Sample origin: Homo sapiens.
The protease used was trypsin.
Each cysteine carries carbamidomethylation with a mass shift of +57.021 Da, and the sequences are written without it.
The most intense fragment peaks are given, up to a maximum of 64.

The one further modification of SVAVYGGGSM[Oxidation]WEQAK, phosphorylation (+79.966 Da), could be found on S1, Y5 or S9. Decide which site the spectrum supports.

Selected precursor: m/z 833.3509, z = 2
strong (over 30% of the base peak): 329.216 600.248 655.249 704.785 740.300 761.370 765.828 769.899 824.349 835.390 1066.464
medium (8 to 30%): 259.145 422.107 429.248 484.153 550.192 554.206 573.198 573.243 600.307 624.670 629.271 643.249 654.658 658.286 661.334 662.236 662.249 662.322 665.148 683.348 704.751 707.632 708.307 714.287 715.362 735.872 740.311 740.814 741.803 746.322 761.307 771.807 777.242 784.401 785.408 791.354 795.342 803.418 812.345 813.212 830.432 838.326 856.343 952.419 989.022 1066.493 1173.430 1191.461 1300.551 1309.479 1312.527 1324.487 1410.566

Modified at Y5: SVAVY[Phospho]GGGSM[Oxidation]WEQAK. Y5 fits y11^2 at 655.249, y12^2 at 704.785 and y13^2 at 740.300; the alternative, S1, fails to. Take b5 at 600.248, y8 at 952.419 and y10 at 1066.464: this evidence fits Y5 and not S9.

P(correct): 0.99
Annotation: 600.25 is b5; 655.25 is y11^2; 661.33 is y5; 704.79 is y12^2; 708.31 is y13-CH4SO^2; 714.29 is b7; 740.30 is y13^2; 791.35 is y6-NH3; 824.35 is prec-H2O^2; 952.42 is y8; 1066.46 is y10; 1173.43 is b11-H2O; 1191.46 is b11; 1309.48 is y11